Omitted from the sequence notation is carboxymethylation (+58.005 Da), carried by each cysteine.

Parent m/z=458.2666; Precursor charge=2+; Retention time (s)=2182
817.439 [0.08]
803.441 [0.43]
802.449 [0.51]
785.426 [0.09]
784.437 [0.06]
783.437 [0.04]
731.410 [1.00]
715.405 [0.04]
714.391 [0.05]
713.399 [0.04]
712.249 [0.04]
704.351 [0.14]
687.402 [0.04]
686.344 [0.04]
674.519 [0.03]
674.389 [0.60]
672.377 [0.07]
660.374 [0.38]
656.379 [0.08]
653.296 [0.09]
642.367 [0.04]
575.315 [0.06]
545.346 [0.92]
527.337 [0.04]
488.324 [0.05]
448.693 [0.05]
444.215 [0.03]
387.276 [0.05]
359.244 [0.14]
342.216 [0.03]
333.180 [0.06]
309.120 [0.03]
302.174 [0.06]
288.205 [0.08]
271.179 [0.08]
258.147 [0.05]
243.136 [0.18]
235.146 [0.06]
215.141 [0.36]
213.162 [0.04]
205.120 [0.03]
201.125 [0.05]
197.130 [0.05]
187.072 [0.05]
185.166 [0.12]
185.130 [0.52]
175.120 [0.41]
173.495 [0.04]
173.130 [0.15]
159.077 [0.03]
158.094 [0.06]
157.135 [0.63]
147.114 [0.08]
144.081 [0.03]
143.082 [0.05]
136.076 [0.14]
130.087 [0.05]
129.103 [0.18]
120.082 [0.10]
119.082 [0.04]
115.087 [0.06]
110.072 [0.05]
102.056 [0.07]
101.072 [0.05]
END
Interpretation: LAADGTVLR
Chance of being right: 99%
Mods: none | Molecular formula: C39H70N12O13 | Calculated monoisotopic mass: 914.5185 Da | Precursor mass error: +0.1 ppm | Intensity explained: 60% | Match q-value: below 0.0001
Peak assignments: 175.120 y1+ | 288.205 y2+ | 387.276 y3+ | 488.324 y4+ | 545.346 y5+ | 660.374 y6+ | 731.410 y7+ | 802.449 y8+ | 185.130 b2+ | 158.094 y1-NH3+ | 271.179 y2-NH3+ | 527.337 y5-H2O+ | 642.367 y6-H2O+ | 713.399 y7-H2O+ | 714.391 y7-NH3+ | 784.437 y8-H2O+ | 785.426 y8-NH3+ | 157.135 a2+ | 115.087 int(AA-CO) | 143.082 int(AA) | 159.077 int(GT) | 173.130 int(TV-CO) | 185.166 int(VL-CO) | 187.072 int(AD) | 201.125 int(TV) | 213.162 int(VL) | 258.147 int(GTV)

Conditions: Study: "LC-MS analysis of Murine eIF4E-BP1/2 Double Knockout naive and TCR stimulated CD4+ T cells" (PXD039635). organism=Mus musculus. Protease: trypsin. Instrument used: Orbitrap Fusion.